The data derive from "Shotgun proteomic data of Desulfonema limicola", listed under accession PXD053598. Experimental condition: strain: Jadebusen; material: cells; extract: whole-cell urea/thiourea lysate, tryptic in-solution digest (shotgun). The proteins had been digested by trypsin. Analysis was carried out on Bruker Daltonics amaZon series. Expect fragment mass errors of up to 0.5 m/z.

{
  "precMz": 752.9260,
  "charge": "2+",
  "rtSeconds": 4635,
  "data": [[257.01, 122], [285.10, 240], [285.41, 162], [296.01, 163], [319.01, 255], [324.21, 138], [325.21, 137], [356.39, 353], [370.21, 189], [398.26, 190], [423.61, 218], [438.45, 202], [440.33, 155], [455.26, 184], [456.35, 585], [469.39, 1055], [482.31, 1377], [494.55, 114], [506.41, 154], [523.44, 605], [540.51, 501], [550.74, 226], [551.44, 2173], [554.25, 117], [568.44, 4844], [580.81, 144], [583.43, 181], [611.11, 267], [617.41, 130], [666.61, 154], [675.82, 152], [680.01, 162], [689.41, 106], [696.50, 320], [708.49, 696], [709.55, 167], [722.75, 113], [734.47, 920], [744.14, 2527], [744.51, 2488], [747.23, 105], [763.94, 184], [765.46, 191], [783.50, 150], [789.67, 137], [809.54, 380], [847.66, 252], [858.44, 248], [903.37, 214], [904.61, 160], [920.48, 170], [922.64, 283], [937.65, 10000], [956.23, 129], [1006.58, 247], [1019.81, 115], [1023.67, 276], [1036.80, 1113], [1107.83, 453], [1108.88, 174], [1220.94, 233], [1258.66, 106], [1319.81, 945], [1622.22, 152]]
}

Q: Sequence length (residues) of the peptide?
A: Residue count: 15.

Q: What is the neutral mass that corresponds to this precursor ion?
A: Neutral mass: 1503.837 Da; formula: (m/z − 1.00728) × 2.

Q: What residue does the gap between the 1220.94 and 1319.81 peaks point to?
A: Gap 98.87: valine (V), residue mass 99.07.

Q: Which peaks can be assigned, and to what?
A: 482.31: y4+; 583.43: y5+ +T; 696.50: y6+ +I; 937.65: y9+ +PGS; 1036.80: y10+ +V; 1107.83: y11+ +A; 1220.94: y12+ +I; 611.11: y12++; 1319.81: y13+ +V; 285.10: b3+ +GQV; 469.39: b5+ +IA; 568.44: b6+ +V; 809.54: b9+ +PGS; 922.64: b10+ +I; 1023.67: b11+ +T; 551.44: b6-NH3+; 1006.58: b11-NH3+; 540.51: a6+; 744.14: precursor-H2O++; 1108.88: y11+ iso1

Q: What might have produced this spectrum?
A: GQVIAVPGSITPHTK
Confidence: 99%